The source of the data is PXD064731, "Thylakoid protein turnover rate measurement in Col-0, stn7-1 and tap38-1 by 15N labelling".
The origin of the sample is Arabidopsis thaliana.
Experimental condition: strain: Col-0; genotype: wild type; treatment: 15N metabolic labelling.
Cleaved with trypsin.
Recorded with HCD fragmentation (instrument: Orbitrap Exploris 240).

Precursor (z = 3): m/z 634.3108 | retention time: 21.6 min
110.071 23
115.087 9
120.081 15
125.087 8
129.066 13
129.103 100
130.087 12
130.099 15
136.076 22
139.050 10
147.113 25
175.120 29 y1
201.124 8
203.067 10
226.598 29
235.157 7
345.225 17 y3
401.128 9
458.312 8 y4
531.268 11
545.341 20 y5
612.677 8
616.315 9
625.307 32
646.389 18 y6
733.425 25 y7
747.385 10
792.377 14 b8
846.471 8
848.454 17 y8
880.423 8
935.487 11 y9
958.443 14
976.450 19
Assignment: KIDSSSSSSSSDSTSLGIR
Confidence in the match: high, 99%
Mods: none
Precursor error: +4.4 ppm
Backbone bonds with an ion: 9 of 18
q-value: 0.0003
Protein's organism: Arabidopsis thaliana